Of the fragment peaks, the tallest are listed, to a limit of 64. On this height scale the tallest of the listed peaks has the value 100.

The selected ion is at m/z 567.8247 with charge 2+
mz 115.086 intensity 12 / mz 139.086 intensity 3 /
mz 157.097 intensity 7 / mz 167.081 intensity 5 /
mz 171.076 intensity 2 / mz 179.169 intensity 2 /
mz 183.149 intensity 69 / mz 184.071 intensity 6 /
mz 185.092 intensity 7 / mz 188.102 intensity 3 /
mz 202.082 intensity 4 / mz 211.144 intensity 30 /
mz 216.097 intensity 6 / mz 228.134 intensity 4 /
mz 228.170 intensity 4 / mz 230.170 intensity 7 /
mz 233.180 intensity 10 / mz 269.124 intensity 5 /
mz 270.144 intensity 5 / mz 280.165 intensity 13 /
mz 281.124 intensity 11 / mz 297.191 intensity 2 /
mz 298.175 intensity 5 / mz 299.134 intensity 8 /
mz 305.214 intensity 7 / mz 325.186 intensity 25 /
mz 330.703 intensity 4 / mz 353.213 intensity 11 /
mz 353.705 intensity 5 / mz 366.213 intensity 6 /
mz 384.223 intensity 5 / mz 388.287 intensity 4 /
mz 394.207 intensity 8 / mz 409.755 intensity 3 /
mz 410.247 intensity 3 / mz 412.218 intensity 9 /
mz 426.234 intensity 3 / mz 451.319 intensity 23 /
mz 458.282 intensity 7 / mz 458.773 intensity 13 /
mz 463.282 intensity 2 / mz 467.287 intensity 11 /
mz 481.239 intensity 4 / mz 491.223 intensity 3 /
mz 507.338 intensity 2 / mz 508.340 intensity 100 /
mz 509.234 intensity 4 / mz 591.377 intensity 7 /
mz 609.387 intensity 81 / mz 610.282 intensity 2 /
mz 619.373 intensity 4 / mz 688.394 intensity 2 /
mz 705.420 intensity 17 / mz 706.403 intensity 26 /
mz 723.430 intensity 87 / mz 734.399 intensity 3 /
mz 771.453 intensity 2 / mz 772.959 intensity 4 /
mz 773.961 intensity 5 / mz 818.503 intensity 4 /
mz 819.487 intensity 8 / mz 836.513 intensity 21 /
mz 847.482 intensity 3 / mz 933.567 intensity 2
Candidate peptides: {"GGSPLNTGK(+304.21)": "secure, 99%"}
Modified residues: a TMTpro tag on K9
Formula: C42[13C]7H84N12[15N]2O16
Calculated monoisotopic mass: 1133.6365 Da
Intensity explained: 87%
Cleavages seen: 6 of 8
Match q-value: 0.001
Protein: Collagen alpha-3(VI) chain (COL6A3, P12111)
Protein positions: 1510-1518
Protein's organism: Homo sapiens
Measured neutral mass: 1133.635 Da
Order not fixed by the main ion series: G1-S3
Peak annotations:
y1	451.319
y2	508.340
y3	609.387
y4	723.430
y5	836.513
y6	933.567
y6++	467.287
b3	202.082
b4	299.134
b5	412.218
y3-H2O	591.377
y4-H2O	705.420
y4-NH3	706.403
y4-H2O++	353.213
y4-NH3++	353.705
y5-H2O	818.503
y5-NH3	819.487
y5-H2O++	409.755
y5-NH3++	410.247
y6-H2O++	458.282
y6-NH3++	458.773
b3-H2O	184.071
b4-H2O	281.124
b5-H2O	394.207
b6-NH3	509.234
b7-NH3	610.282
a5	384.223
internal SP-CO	157.097
internal SP-H2O	167.081
internal PL-CO	183.149
internal SP	185.092
internal NT-CO	188.102
internal PL	211.144
internal NT	216.097
internal LN	228.134
internal SPL-H2O	280.165
internal SPL	298.175
internal PLN	325.186
internal PLNT	426.234
intact tag	305.214

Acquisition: Sample organism: Homo sapiens. The proteins had been digested by trypsin. The peptide ions were fragmented by HCD; the mass spectrometer was Orbitrap Exploris 480.